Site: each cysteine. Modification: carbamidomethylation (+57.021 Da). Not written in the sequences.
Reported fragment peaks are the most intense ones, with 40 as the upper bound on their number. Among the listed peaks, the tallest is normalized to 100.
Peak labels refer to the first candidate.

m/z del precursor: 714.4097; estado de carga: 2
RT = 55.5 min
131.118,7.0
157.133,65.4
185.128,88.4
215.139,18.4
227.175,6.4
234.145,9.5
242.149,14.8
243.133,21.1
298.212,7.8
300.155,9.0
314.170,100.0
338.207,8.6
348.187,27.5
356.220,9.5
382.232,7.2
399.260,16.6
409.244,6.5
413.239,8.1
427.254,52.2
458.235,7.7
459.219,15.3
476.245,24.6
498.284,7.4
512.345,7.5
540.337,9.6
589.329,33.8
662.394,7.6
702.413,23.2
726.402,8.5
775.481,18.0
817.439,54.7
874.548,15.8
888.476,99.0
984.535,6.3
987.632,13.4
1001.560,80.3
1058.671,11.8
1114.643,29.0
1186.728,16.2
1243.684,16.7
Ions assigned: y2+ +SK (234.145) | y3+ +N (348.187) | y4+ +Q (476.245) | y5+ +L (589.329) | y6+ +I (702.413) | y7+ +D (817.439) | y8+ +A (888.476) | y9+ +L (1001.560) | y10+ +I (1114.643) | y11+ +E (1243.684) | b2+ +AL (185.128) | b3+ +E (314.170) | b4+ +I (427.254) | b5+ +L (540.337) | b7+ +AD (726.402) | y4-H2O+ (458.235) | y4-NH3+ (459.219) | y9-NH3+ (984.535) | b4-H2O+ (409.244) | a2+ (157.133) | a4+ (399.260) | a5+ (512.345) | LE-CO internal (215.139) | IL internal (227.175) | LQ internal (242.149) | LE internal (243.133) | ILA internal (298.212) | LAD internal (300.155) | LEI-H2O internal (338.207) | LEI internal (356.220) | ILAD internal (413.239)
Call: ALEILADILQNSK
Estimated probability: 0.99
Calculated mass: 1426.8031 Da
Matched intensity: 89%
Bond coverage: 10 of 12
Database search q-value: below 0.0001
Protein's organism: Nezara viridula
Measured neutral mass: 1426.805 Da
Order not shown by the fragments: A1-L2, S12-K13

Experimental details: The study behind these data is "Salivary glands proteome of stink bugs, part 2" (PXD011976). Source organism: Nezara viridula. Experimental condition: material: salivary glands; sex and stage: mature female; extract: soluble protein extract, trypsin digest. Protease: trypsin. For these measurements the instrument was Q Exactive Plus.